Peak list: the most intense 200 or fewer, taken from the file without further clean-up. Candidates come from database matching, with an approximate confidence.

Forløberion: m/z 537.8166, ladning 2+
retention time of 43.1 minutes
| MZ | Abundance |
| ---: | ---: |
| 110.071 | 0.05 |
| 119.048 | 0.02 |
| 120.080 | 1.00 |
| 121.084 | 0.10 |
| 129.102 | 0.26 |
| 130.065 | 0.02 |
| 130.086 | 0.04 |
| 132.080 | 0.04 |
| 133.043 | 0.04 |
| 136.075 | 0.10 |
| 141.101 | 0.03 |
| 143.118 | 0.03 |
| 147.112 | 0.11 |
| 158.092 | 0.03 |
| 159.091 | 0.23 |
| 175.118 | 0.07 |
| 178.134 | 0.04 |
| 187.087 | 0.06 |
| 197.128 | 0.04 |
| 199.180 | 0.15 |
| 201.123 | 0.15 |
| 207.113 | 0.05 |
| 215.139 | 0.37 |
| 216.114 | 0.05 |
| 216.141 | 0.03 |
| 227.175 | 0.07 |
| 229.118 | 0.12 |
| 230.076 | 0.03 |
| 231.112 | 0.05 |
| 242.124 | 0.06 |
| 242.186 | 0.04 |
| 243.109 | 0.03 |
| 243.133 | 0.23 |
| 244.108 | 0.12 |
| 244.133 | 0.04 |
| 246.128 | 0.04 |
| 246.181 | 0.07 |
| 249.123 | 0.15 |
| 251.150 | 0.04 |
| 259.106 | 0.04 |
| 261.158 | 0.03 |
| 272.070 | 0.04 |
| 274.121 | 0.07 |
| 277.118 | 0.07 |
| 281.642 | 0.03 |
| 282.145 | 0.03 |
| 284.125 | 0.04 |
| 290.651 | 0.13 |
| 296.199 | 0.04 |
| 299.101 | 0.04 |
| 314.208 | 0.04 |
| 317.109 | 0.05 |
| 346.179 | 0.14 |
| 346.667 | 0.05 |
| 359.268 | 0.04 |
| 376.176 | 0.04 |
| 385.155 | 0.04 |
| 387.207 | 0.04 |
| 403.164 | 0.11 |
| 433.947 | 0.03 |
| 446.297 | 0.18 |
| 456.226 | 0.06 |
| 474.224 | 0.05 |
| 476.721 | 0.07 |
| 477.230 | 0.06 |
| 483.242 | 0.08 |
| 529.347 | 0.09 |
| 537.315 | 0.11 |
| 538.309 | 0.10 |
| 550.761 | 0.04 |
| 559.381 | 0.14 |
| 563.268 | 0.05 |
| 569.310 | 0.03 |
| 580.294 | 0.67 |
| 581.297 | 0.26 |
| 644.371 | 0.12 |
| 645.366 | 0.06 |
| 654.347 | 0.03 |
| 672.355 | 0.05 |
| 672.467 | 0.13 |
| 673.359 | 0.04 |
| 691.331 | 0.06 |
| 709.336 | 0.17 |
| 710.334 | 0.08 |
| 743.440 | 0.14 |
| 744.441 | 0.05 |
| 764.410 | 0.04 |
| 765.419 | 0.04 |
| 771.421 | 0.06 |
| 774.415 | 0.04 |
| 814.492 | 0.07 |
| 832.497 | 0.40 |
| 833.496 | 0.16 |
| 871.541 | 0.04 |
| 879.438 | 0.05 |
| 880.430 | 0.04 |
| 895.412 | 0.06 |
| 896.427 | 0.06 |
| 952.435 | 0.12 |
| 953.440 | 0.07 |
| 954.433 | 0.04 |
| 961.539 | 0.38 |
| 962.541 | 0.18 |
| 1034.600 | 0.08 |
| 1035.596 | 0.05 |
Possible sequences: {"IEC(+57.02)LISLVK": "99%"}
Modifications: carbamidomethylation on C3
Error: +3.0 ppm
Cleavages seen: 8 of 8
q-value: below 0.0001
Protein's organism: Saccharomyces cerevisiae
Observed mass: 1073.619 Da
Residues the ladder does not order: none
Ion assignments:
129.102: y1-H2O+
130.086: y1-NH3+
133.043: imm C(cam)
147.112: y1+
215.139: a2+
216.141: a2+ iso1
243.133: b2+
246.181: y2+
296.199: int(LIS-H2O)
314.208: int(LIS)
359.268: y3+
385.155: b3-H2O+
387.207: int(C(+57.02)LI)
403.164: b3+
446.297: y4+
559.381: y5+
672.467: y6+
814.492: y7-H2O+
832.497: y7+
833.496: y7+ iso1
961.539: y8+
962.541: y8+ iso1
Probably co-isolated: VELKDSVFEFGWEPHGNR, 4+, precursor 537.26. Ions: y1+ 175.118, b2+ 229.118, y4+ 483.242, y5+ 580.294, b6+ 672.355, y6+ 709.336, b7+ 771.421, y7+ 895.412, y8+ 952.435

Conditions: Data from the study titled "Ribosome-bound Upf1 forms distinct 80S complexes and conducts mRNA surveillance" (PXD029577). Sample from Saccharomyces cerevisiae. Sample details: method: Orbitrap Fusion Lumos, C-terminal FLAG tag dataset. Enzyme used for proteolysis: trypsin.